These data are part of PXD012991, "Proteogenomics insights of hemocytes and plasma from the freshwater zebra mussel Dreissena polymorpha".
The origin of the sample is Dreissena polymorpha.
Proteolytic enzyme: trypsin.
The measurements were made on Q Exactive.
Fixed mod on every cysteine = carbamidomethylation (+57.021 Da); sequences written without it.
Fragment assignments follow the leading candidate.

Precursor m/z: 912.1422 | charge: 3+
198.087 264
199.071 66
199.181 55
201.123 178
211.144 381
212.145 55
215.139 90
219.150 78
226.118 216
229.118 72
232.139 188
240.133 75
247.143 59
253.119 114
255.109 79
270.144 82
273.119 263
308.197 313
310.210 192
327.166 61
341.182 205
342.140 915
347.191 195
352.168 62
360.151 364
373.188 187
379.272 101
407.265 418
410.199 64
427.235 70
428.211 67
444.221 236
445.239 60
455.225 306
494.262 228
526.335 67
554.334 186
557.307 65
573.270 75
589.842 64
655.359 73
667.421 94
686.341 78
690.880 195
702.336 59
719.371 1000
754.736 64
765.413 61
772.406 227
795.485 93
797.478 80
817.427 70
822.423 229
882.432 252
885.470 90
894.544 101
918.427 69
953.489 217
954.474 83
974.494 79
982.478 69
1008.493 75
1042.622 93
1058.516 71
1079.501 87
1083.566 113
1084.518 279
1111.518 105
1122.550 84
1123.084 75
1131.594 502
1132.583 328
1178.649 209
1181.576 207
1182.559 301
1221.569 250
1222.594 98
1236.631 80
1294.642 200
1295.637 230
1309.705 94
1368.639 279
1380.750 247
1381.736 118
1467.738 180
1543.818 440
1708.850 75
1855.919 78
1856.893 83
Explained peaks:
347.191  y3
494.262  y4
719.371  y6
882.432  y7
1084.518  y9
1221.569  y10
1368.639  y11
1708.850  y14
1855.919  y15
1131.594  y19^2+
273.119  b3
360.151  b4
1294.642  b23^2+
702.336  y6-NH3
1123.084  y19-NH3^2+
255.109  b3-H2O
342.140  b4-H2O
455.225  b5-H2O
308.197  internal IPP
310.210  internal PIV
373.188  internal PQF
407.265  internal PPIV
444.221  internal PQFA
554.334  internal PPIVF
573.270  internal PQFAE
667.421  internal PPIVFL
Putative peptide: SGQSIPPIVFLQVFHMAYPQFAEK (0.99)
Modifications: none
Precursor mass error: +2.2 ppm
Matched intensity: 47%
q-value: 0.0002
Source protein: Ubiquitin carboxyl-terminal hydrolase 14 (DPMN_040249, A0A9D4CWC0)
Order not fixed by the main ion series: S1-Q3, P6-V9, L11-V13, M16-A17, P19-Q20, A22-E23